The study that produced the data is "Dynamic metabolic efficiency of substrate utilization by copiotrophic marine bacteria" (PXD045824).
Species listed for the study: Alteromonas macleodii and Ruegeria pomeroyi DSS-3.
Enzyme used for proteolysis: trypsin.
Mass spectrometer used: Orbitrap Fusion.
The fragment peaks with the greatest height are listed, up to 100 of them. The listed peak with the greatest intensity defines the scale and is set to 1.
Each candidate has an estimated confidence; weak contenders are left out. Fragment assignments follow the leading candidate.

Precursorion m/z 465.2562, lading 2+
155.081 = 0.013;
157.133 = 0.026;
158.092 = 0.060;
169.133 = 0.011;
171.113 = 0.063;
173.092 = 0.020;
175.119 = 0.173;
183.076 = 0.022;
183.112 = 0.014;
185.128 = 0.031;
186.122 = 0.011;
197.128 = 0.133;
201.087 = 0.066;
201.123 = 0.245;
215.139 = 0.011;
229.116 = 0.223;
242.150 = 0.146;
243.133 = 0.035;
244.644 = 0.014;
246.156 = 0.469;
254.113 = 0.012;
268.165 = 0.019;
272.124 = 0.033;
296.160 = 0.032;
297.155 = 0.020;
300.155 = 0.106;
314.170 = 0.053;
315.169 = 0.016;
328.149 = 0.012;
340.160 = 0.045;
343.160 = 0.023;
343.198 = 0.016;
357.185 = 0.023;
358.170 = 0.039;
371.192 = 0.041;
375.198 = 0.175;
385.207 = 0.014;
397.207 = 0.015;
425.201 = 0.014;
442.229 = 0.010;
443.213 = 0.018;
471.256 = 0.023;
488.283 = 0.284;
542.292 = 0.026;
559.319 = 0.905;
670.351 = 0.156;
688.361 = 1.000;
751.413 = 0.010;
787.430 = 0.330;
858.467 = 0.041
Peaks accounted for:
175.119 y1
246.156 y2
375.198 y3
488.283 y4
244.644 y4²⁺
559.319 y5
688.361 y6
787.430 y7
858.467 y8
242.150 b3
371.192 b4
442.229 b5
158.092 y1-NH3
357.185 y3-H2O
358.170 y3-NH3
471.256 y4-NH3
542.292 y5-NH3
670.351 y6-H2O
343.198 a4
157.133 internal-AL-CO
171.113 internal-AV
173.092 internal-EA-CO
183.076 internal-EA-H2O
185.128 internal-AL
201.087 internal-EA
201.123 internal-VE-CO
215.139 internal-LE-CO
229.116 internal-VE
243.133 internal-LE
296.160 internal-EAL-H2O
300.155 internal-AVE
314.170 internal-EAL
385.207 internal-ALEA
443.213 internal-EALE
Possible identities:
1. AAVEALEAR (confident)
Modified residues: none | Molecular formula: C39H68N12O14 | Theoretical neutral mass: 928.4978 Da | Intensity explained: 92% | Bonds covered: 8 of 8 | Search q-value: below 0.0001 | Taxon: Ruegeria pomeroyi | Observed mass: 928.498 Da | Order not shown by the fragments: none